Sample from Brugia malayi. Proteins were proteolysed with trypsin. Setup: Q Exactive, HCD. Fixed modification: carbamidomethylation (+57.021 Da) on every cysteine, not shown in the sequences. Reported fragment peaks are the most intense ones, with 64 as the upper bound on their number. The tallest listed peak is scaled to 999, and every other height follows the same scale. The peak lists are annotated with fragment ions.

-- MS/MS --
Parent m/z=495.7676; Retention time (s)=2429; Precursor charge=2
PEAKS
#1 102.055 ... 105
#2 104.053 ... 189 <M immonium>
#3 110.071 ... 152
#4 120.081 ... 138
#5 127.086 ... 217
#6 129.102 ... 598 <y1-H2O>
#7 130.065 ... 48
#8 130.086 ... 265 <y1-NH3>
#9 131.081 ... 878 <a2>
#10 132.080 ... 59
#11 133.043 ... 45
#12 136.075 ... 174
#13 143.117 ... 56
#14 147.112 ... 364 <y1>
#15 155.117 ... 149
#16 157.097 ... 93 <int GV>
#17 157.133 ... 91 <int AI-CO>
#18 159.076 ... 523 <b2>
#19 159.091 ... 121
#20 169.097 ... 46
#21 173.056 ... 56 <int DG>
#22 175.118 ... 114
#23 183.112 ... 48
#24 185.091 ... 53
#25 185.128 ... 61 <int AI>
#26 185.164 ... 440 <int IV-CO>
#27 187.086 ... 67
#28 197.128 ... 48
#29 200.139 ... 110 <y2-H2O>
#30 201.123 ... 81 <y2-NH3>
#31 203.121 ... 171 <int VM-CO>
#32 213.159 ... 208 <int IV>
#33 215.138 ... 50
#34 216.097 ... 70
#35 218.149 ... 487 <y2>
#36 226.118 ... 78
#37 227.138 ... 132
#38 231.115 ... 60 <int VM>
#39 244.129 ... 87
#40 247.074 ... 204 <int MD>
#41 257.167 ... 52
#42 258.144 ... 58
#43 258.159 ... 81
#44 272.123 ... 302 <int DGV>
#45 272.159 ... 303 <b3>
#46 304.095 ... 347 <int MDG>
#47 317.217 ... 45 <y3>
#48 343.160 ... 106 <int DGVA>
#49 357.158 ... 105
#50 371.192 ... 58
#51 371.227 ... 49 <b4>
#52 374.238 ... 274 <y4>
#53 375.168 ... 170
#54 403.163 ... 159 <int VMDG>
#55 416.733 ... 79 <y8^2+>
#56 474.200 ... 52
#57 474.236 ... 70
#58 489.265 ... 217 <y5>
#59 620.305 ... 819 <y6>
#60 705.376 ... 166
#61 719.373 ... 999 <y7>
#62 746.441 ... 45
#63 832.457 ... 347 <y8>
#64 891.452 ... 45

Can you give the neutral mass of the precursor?
The calculation (m/z − 1.00728) × 2 returns 989.521 Da.

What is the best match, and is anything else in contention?
  SAIVMDGVAK: 0.99

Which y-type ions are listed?
y1, y2, y3, y4, y5, y6, y7 and y8.

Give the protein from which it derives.
40S ribosomal protein S12 (bma-rps-12, A0A0J9XLT0), residues 38 to 47; number of other genes with the same peptide: 1.